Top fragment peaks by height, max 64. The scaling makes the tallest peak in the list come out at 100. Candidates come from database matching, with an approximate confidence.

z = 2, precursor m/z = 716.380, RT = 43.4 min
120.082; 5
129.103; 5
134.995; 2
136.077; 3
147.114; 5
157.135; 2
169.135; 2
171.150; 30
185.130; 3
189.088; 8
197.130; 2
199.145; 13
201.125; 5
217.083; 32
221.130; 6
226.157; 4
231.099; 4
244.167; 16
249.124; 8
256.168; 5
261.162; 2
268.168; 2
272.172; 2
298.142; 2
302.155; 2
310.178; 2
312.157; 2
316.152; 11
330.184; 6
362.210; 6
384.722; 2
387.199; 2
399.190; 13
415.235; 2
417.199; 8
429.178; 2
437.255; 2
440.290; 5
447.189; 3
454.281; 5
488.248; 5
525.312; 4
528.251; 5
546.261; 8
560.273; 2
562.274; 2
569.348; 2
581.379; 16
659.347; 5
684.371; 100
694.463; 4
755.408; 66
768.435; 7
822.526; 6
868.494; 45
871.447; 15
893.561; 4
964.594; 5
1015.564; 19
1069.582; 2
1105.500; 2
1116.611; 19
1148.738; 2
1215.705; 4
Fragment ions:
120.082 → imm F
157.135 → internal LA-CO
169.135 → internal PV-CO
185.130 → internal LA
189.088 → a2
197.130 → internal PV
201.125 → internal VT
217.083 → b2
221.130 → internal TF-CO
231.099 → y2
249.124 → internal TF
261.162 → internal FL
268.168 → internal APV
298.142 → b3-H2O
316.152 → b3
362.210 → internal TFL
387.199 → y3
399.190 → b4-H2O
417.199 → b4
454.281 → internal PVTR
488.248 → y4
546.261 → b5-H2O
659.347 → b6-H2O
684.371 → y6
755.408 → y7
868.494 → y8
1015.564 → y9
1116.611 → y10
Sequence: SEVTFLAPVTRPD (very strong)
Taxon: Homo sapiens | Observed mass: 1430.745 Da | Order not shown by the fragments: S1-E2, P8-V9, P12-D13

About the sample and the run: Organism: Homo sapiens. Fragmentation | HCD.